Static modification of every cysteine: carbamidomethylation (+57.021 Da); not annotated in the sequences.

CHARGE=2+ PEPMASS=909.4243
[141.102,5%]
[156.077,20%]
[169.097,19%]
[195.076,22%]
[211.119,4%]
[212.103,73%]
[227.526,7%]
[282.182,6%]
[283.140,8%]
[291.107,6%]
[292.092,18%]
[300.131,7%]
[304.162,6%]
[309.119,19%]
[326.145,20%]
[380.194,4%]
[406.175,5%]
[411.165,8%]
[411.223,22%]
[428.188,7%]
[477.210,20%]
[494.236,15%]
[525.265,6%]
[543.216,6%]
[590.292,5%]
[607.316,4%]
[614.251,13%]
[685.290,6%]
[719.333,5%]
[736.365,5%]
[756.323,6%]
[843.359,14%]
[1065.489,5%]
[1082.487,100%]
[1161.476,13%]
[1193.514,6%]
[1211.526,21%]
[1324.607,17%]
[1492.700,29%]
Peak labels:
ion	m/z
y1	156.077
y3	300.131
y4	428.188
y5	543.216
y6	614.251
y7	685.290
y8	756.323
y9	843.359
y12	1082.487
y13	1211.526
y14	1324.607
y16	1492.700
b2	212.103
b3	326.145
b5	494.236
b6	607.316
b7	736.365
y4-NH3	411.165
y13-H2O	1193.514
b2-NH3	195.076
b3-NH3	309.119
b4-NH3	406.175
b5-NH3	477.210
b6-NH3	590.292
b7-NH3	719.333
internal PA-CO	141.102
internal PA	169.097
internal PAL	282.182
internal NPA	283.140
internal PNPA	380.194
internal PALE	411.223
First choice: NPNPALEPAASAAAN(deam)QGSH
Estimated confidence: 99%
PTMs: deamidation on N15
Formula: C75H116N24O29
Explained intensity: 89%
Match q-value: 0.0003

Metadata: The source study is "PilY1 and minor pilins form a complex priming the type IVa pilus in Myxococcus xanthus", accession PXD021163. The analysed material came from Myxococcus xanthus DK 1622. Conditions of this sample: strain: DK1622 derivative. The peptides result from digestion with trypsin. What were the spectra measured on? Q Exactive.